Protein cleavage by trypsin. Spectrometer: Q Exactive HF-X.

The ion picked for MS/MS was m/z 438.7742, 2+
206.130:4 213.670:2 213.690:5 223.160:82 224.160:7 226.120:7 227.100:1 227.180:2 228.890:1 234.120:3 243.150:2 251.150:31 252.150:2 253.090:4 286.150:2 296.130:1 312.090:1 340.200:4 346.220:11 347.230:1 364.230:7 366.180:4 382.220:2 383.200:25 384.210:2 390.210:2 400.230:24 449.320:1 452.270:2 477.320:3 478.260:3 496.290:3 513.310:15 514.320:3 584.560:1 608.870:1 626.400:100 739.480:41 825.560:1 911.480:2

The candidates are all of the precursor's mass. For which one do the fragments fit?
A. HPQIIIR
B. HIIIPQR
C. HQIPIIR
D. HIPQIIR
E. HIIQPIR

Option B. The b and y ions that match come to 1 for A, 7 for B, 1 for C, 3 for D and 5 for E.

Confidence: 95%
Annotated peaks: 226.120 = internal PQ | 251.150 = b2 | 286.150 = y2-17 | 346.220 = b3-18 | 364.230 = b3 | 382.220 = y3-18 | 383.200 = y3-17 | 400.230 = y3 | 449.320 = a4 | 477.320 = b4 | 496.290 = y4-17 | 513.310 = y4 | 626.400 = y5 | 739.480 = y6